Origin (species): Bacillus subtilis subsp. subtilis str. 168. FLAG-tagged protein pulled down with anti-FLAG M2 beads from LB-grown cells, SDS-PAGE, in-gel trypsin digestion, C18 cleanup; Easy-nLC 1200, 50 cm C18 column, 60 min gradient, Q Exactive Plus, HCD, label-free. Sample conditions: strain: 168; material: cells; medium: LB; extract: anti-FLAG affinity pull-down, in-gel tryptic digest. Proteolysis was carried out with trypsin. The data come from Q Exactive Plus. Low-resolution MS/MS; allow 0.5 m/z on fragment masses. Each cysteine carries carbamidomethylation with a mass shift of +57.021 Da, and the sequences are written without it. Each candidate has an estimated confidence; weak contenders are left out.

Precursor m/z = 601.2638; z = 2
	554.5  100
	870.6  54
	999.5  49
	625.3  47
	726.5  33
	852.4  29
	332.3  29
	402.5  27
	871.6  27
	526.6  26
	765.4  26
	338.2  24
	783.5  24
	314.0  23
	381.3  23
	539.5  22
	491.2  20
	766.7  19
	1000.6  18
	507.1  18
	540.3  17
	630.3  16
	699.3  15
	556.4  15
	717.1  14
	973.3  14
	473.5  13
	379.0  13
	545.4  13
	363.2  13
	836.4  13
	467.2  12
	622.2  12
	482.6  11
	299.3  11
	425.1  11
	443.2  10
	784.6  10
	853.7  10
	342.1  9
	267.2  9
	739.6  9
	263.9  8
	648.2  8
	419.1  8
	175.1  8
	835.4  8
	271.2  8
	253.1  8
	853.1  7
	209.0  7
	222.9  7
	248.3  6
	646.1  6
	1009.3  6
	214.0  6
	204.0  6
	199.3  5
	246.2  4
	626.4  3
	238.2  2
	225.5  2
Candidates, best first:
- MAESGTASEYR, probability 0.99
Modifications: none; Calculated monoisotopic mass: 1200.5081 Da; Mass error: +4.1 ppm; Protein match: ATP-dependent helicase/deoxyribonuclease subunit B (addB, P23477); Location: 143-153; Organism: Bacillus subtilis; Measured neutral mass: 1200.513 Da; Residues whose order the peaks leave open: M1-A2, Y10-R11
Ion assignments: 175.1 [y(1) or a(2)]; 332.3 [b(3)]; 338.2 [y(2)]; 419.1 [b(4)]; 467.2 [y(3)]; 554.5 [y(4)]; 625.3 [y(5)]; 626.4 [y(5) isotope]; 630.3 [b(7)-H2O]; 648.2 [b(7)]; 726.5 [y(6)]; 783.5 [y(7)]; 784.6 [y(7) isotope]; 870.6 [y(8)]; 871.6 [y(8) isotope]; 999.5 [y(9)]; 1000.6 [y(9) isotope]